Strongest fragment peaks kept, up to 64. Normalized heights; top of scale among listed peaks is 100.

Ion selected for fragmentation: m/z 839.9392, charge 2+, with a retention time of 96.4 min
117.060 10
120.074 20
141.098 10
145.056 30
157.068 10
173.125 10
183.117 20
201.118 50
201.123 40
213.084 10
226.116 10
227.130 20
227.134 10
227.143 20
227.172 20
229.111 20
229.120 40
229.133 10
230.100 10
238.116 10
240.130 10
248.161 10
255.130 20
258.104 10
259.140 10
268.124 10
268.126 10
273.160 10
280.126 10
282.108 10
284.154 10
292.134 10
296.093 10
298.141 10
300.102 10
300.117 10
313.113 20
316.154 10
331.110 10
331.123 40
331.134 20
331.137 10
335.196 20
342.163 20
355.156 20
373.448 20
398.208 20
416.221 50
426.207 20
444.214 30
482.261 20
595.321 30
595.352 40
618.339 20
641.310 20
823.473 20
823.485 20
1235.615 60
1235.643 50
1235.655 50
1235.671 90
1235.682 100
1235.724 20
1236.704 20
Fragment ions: y2 248.161; y3 335.196; y4 482.261; y5 595.352; y7 823.473; y11 1235.655; y11^2 618.339; b2 229.120; b3 316.154; b5 444.214; b3-H2O 298.141; b4-H2O 355.156; b5-H2O 426.207; a2 201.123; a5 416.221
Possible identities:
#1 DLSGAPDSILDLFSTK [high]
Modified residues: none | Chemical formula: C74H119N17O27 | Calculated monoisotopic mass: 1677.8461 Da | Precursor mass error: +10.5 ppm | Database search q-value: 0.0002 | Source protein: CCT-theta (CHLRE_03g168450v5, A8IF08) | Measured neutral mass: 1677.864 Da | Residues the ladder does not order: D1-L2, G4-A5, P6-I9, L10-D11, T15-K16

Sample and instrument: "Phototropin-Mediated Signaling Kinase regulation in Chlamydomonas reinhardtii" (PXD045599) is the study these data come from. The sample was obtained from Chlamydomonas reinhardtii. Cell lysis, methanol-chloroform precipitation, trypsin digestion, C18 cleanup, Fe-IMAC phosphopeptide enrichment, nanoUPLC C18 separation, TripleTOF 5600, label-free. Digested with trypsin. Acquisition was done on TripleTOF 5600.